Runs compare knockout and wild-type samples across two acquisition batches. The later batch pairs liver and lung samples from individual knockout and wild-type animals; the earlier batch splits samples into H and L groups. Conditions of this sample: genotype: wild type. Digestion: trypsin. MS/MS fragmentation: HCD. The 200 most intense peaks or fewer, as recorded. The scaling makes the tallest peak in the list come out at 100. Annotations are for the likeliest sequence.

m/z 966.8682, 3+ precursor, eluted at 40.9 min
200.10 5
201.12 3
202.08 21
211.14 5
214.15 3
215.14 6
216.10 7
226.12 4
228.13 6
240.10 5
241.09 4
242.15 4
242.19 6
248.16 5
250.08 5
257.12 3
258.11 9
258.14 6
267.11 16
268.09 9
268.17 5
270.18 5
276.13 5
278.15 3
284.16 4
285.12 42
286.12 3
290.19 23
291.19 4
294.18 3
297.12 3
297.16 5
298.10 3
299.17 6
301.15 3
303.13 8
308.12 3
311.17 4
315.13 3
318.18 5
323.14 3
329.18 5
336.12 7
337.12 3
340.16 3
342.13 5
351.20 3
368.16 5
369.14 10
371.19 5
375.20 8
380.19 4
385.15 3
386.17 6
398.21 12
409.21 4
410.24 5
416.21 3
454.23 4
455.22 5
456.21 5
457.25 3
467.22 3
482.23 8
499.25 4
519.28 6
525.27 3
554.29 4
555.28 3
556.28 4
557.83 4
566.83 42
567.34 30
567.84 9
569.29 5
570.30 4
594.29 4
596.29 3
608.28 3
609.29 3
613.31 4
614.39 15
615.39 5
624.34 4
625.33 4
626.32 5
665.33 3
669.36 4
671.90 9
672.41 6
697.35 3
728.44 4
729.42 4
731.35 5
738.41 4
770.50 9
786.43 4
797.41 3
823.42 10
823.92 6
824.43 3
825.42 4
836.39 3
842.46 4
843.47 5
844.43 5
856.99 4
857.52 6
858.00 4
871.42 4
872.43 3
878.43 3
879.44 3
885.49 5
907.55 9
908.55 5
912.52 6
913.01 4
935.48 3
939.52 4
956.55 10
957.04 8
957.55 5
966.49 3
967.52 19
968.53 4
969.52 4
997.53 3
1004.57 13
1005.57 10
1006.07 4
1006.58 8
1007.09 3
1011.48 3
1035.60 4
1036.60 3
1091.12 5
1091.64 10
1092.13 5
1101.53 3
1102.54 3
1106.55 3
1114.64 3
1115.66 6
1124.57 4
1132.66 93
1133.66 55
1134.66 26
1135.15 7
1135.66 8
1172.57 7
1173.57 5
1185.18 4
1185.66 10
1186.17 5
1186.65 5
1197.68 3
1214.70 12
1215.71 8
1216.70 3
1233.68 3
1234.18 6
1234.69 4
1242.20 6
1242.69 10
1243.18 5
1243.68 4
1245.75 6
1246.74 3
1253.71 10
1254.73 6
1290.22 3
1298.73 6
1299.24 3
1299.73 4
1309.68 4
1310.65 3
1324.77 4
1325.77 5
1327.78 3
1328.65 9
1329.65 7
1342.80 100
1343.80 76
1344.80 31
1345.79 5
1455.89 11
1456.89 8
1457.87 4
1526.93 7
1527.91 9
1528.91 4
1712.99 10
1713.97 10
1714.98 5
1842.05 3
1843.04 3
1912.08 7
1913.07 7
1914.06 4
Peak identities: 248.16 y_2, 614.39 y_6, 907.55 y_8, 1035.60 y_10, 1132.66 y_11, 566.83 y_11++, 1245.75 y_12, 1342.80 y_13, 671.90 y_13++, 1455.89 y_14, 728.44 y_14++, 1526.93 y_15, 1712.99 y_17, 856.99 y_17++, 1912.08 y_19, 956.55 y_19++, 1091.12 y_22++, 1185.18 y_24++, 1242.20 y_25++, 1298.73 y_26++, 202.08 b_2, 303.13 b_3, 416.21 b_4, 1114.64 y_11-H2O, 557.83 y_11-H2O++, 1325.77 y_13-NH3, 912.52 y_18-NH3++, 1233.68 y_25-NH3++, 1290.22 y_26-NH3++, 285.12 b_3-H2O, 398.21 b_4-H2O, 871.42 b_9-NH3, 969.52 b_10-H2O, 200.10 int AQ, 201.12 int VT, 211.14 int LP, 215.14 int TL, 216.10 int NT, 226.12 int PGA, 228.13 int LN, 240.10 int GEA-H2O, 257.12 int AQG, 258.11 int GEA, 258.14 int SGL, 268.17 int IPG, 270.18 int GLV, 297.12 int QGE-H2O, 299.17 int VAQ, 311.17 int TLN-H2O, 315.13 int QGE, 329.18 int TLN, 371.19 int GEAL, 386.17 int AQGE, 519.28 int PGAHR, 286.12 b_3-H2O isotope, 567.34 y_11++ isotope, 567.84 y_11++ 2nd isotope, 615.39 y_6 isotope, 672.41 y_13++ isotope, 872.43 b_9-NH3 isotope, 908.55 y_8 isotope, 957.04 y_19++ isotope, 957.55 y_19++ 2nd isotope, 1036.60 y_10 isotope, 1133.66 y_11 isotope, 1134.66 y_11 2nd isotope, 1135.66 y_11 3rd isotope, 1234.18 y_25-NH3++ isotope, 1234.69 y_25-NH3++ 2nd isotope, 1299.24 y_26++ isotope, 1343.80 y_13 isotope, 1344.80 y_13 2nd isotope, 1345.79 y_13 3rd isotope, 1456.89 y_14 isotope, 1913.07 y_19 isotope, 1914.06 y_19 2nd isotope
Likeliest peptide: NSTLNTSGLVAQGEALPIPGAHRPGLVTK (high)
Monoisotopic mass: 2897.5723 Da; Precursor error: +3.6 ppm; Matched intensity: 58%; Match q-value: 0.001